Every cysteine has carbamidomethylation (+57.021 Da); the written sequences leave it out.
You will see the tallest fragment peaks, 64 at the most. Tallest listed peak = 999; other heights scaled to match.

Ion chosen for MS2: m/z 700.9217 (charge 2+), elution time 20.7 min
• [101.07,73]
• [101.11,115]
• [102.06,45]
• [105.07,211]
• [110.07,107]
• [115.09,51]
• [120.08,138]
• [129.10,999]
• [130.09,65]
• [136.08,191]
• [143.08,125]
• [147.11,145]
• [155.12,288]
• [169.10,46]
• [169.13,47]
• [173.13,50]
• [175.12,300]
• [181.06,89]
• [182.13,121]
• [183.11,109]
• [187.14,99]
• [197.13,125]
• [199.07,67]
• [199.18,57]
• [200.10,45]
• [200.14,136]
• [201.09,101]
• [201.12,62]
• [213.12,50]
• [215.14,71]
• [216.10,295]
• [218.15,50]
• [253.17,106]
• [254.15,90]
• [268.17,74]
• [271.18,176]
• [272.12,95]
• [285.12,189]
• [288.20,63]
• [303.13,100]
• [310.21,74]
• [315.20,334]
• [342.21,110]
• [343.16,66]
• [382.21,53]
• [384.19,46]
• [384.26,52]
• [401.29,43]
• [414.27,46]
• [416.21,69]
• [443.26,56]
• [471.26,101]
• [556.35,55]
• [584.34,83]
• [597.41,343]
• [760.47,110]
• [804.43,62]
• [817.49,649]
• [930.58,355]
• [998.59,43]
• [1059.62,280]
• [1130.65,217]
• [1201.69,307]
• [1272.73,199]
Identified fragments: 175.12 is y(1), 288.20 is y(2), 401.29 is y(3), 597.41 is y(5), 760.47 is y(6), 817.49 is y(7), 930.58 is y(8), 1059.62 is y(9), 1130.65 is y(10), 1201.69 is y(11), 1272.73 is y(12), 200.14 is b(2), 271.18 is b(3), 342.21 is b(4), 471.26 is b(5), 584.34 is b(6), 804.43 is b(8), 384.26 is y(3)-17, 182.13 is b(2)-18, 183.11 is b(2)-17, 253.17 is b(3)-18, 254.15 is b(3)-17, 101.11 is a(1), 443.26 is a(5), 556.35 is a(6), 115.09 is internal-AA-28, 143.08 is internal-AA, 169.13 is internal-PV-28, 197.13 is internal-PV, 201.09 is internal-AE, 272.12 is internal-AAE, 310.21 is internal-PVI, 343.16 is internal-AAAE, 102.06 is Imm-E, 136.08 is Imm-Y
First choice: KAAAELGYPVIIR
Chance of being right: 0.90
Mods: none
Formula: C65H109N17O17
Calculated monoisotopic mass: 1399.8187 Da
Share of listed intensity explained: 57%
Bonds covered: 11 of 12
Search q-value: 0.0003
Stretches of unproven order: P9-V10

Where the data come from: Enzymatic digestion was performed using trypsin. Spectra from Q Exactive, fragmentation method HCD.